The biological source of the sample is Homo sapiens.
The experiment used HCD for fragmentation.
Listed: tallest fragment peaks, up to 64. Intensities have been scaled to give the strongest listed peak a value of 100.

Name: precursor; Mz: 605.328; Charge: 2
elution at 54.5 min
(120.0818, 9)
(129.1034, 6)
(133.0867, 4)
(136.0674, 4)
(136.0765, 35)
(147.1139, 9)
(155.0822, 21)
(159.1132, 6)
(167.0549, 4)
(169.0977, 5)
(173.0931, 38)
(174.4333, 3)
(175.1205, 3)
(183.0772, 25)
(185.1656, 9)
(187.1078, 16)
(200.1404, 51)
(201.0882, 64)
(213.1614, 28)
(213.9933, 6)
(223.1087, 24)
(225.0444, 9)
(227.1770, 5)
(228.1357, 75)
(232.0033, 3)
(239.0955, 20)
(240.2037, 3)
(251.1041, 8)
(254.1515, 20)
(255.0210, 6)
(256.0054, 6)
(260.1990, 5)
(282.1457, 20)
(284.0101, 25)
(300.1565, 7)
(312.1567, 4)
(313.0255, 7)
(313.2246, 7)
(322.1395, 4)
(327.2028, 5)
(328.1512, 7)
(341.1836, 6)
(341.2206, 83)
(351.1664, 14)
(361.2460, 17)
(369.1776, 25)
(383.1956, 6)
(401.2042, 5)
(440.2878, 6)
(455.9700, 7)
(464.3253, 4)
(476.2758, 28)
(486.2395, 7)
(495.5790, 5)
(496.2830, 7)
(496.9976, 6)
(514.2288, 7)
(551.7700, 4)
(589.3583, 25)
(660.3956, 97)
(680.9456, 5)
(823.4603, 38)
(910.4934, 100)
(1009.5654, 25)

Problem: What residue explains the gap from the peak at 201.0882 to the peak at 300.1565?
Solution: Difference 99.0683, in line with valine (V) (residue mass 99.0684).

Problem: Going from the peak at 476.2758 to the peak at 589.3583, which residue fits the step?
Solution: gap=113.0825; residue=leucine or isoleucine (L/I); residue mass=113.0841

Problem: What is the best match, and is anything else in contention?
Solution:
#1 EAVSYAIDTLK | firm, 99%

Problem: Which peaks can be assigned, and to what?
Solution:
- y1-H2O, 129.1034
- imm(Y), 136.0765
- y1, 147.1139
- VS-CO internal, 159.1132
- VS-H2O internal, 169.0977
- a2, 173.0931
- b2-H2O, 183.0772
- VS internal, 187.1078
- b2, 201.0882
- SY-CO internal, 223.1087
- SY internal, 251.1041
- y2, 260.1990
- b3-H2O, 282.1457
- b3, 300.1565
- SYA internal, 322.1395
- y3, 361.2460
- b4-H2O, 369.1776
- AIDT internal, 401.2042
- y4, 476.2758
- y9-H2O 2+, 496.2830
- y5, 589.3583
- y6, 660.3956
- y7, 823.4603
- y8, 910.4934
- y9, 1009.5654

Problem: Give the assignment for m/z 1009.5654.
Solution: Identity of m/z 1009.5654: y9 - the last 9 residues (VSYAIDTLK), charge 1+.